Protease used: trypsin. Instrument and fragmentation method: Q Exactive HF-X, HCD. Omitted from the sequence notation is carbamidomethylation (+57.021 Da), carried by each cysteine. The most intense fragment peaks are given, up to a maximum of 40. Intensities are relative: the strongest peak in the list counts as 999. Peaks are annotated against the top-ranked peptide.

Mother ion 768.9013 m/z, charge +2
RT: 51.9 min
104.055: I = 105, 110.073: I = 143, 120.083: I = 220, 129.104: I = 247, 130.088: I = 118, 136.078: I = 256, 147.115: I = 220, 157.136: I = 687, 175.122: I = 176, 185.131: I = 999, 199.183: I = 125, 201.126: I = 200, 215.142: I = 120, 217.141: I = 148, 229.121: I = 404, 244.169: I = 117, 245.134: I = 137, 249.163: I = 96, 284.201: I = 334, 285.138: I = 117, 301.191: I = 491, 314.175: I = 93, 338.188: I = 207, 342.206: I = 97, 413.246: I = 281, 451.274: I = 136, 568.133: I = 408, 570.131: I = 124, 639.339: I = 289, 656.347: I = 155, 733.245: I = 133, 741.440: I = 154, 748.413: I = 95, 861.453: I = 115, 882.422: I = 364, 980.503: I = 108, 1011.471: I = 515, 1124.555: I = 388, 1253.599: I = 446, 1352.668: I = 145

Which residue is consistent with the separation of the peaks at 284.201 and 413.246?
Observed 129.045, residue mass 129.043, matched to glutamate (E).

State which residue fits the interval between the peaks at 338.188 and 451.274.
Here the gap is 113.086, a match for leucine or isoleucine (L/I) with its residue mass of 113.084.

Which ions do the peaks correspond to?
185.131 [b2], 157.136 [a2], 1011.471 [y8], 1253.599 [y10], 229.121 [int(VE)], 1124.555 [y9], 882.422 [y7], 284.201 [b3], 639.339 [y5], 413.246 [b4], 136.078 [immonium Y], 338.188 [y2], 201.126 [int(VE-28)], 175.122 [y1], 217.141 [int(MI-28)], 1352.668 [y11], 245.134 [int(MI)], 451.274 [y3], 104.055 [immonium M], 342.206 [int(LVE)]

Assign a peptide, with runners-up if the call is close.
ALVELENEGMIYR
Match probability: 99%
Lower-ranked matches: n/a

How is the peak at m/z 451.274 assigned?
Peak m/z 451.274 -> y3: the last 3 residues (IYR), charge 1+.

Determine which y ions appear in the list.
y1, y2, y3, y5, y7, y8, y9, y10 and y11.

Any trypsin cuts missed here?
The peptide contains none.